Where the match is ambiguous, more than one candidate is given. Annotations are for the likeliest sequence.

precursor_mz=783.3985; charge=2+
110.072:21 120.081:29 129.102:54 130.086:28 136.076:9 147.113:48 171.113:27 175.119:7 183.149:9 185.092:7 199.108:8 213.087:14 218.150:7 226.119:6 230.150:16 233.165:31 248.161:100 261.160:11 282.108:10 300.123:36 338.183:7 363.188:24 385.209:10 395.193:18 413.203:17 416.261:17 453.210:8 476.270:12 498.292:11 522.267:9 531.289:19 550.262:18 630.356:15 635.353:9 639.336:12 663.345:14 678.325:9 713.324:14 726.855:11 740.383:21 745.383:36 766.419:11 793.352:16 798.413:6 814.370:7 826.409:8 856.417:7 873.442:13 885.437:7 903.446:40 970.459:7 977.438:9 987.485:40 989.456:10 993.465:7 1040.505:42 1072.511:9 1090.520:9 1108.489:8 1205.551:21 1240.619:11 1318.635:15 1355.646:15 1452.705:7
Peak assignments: 248.161 -> y2, 129.102 -> y1-H2O, 147.113 -> y1, 1040.505 -> y8, 903.446 -> y7, 130.086 -> y1-NH3, 363.188 -> y3, 740.383 -> y6, 110.072 -> imm. H, 550.262 -> PDSLH internal, 395.193 -> b4-H2O, 413.203 -> b4, 230.150 -> y2-H2O, 1355.646 -> y11, 1318.635 -> b11, 663.345 -> b6, 213.087 -> PD internal, 713.324 -> PDSLHY internal, 639.336 -> y5, 476.270 -> y4, 1240.619 -> y10, 726.855 -> y12^2+, 385.209 -> a4, 1090.520 -> b9, 635.353 -> a6, 1072.511 -> b9-H2O, 183.149 -> a2, 136.076 -> imm. Y, 678.325 -> y11^2+, 826.409 -> b7, 453.210 -> DSLH internal, 1452.705 -> y12, 338.183 -> SLH internal, 885.437 -> y7-H2O, 185.092 -> PD-CO internal, 798.413 -> a7
Rank 1: LPDSLHYTYLDTK - confident
Monoisotopic mass: 1564.7773 Da | Precursor neutral mass: 1564.782 Da

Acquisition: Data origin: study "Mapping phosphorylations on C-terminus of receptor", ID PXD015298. The sample under study is from Spodoptera frugiperda. The sample: extract: in-gel tryptic digest. Proteins were cut into peptides with trypsin. The instrument used was Q Exactive HF. The peak lists were processed by MaxQuant, which moves fragments of known charge to their 1+ m/z.